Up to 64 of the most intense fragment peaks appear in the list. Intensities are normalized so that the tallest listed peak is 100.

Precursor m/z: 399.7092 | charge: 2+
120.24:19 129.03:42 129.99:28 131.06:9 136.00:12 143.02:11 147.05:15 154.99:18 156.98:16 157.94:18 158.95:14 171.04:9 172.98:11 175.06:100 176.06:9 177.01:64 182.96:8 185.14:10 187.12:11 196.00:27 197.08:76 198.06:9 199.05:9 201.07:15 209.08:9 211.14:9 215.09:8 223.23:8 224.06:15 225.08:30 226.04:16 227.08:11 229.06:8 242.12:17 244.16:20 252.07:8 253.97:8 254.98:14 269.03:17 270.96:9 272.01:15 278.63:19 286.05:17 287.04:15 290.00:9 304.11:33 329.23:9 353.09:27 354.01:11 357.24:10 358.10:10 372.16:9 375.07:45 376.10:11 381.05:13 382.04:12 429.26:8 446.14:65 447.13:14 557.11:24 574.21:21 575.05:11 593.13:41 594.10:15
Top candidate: (pyro)-QLQAAER
Chance of being right: 99%
Mods: cyclisation to pyroglutamate on the N-terminus; Elemental formula: C33H55N11O12; Mass error: +0.9 ppm; Intensity explained: 36%; Cleavages seen: 5 of 6; Source protein: Laminin subunit alpha-4 (LAMA4, Q16363); Organism: Homo sapiens; Measured neutral mass: 797.404 Da
Identified fragments:
120.24 19 unknown
129.03 42 unknown
129.99 28 unknown
131.06 9 unknown
136.00 12 unknown
143.02 11 unknown
147.05 15 unknown
154.99 18 unknown
156.98 16 unknown
157.94 18 unknown
158.95 14 unknown
171.04 9 unknown
172.98 11 unknown
175.06 100 y1
176.06 9 unknown
177.01 64 unknown
182.96 8 unknown
185.14 10 unknown
187.12 11 unknown
196.00 27 unknown
197.08 76 a2
198.06 9 unknown
199.05 9 unknown
201.07 15 unknown
209.08 9 unknown
211.14 9 unknown
215.09 8 unknown
223.23 8 unknown
224.06 15 unknown
225.08 30 b2
226.04 16 unknown
227.08 11 unknown
229.06 8 unknown
242.12 17 unknown
244.16 20 unknown
252.07 8 unknown
253.97 8 unknown
254.98 14 unknown
269.03 17 unknown
270.96 9 unknown
272.01 15 unknown
278.63 19 unknown
286.05 17 y2-H2O
287.04 15 unknown
290.00 9 unknown
304.11 33 y2
329.23 9 unknown
353.09 27 b3
354.01 11 unknown
357.24 10 unknown
358.10 10 unknown
372.16 9 unknown
375.07 45 y3
376.10 11 y3 13C
381.05 13 unknown
382.04 12 unknown
429.26 8 y4-NH3
446.14 65 y4
447.13 14 y4 13C
557.11 24 unknown
574.21 21 y5
575.05 11 unknown
593.13 41 unknown
594.10 15 unknown

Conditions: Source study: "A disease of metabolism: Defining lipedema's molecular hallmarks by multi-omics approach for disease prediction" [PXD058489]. organism=Homo sapiens. Adipose tissue lysate (80 µg) separated on 10% SDS-PAGE, lane cut into eight slices, in-gel trypsin digestion, C18 ZipTip desalting; label-free LC-MS/MS on Orbitrap Fusion Lumos. Experimental condition: run type: fraction series; material: subcutaneous adipose tissue; fraction: gel slice 1. Digested with trypsin. The mass spectrometer used for acquisition was Orbitrap Fusion Lumos. Fragment masses are of low resolution, good to about 0.5 m/z.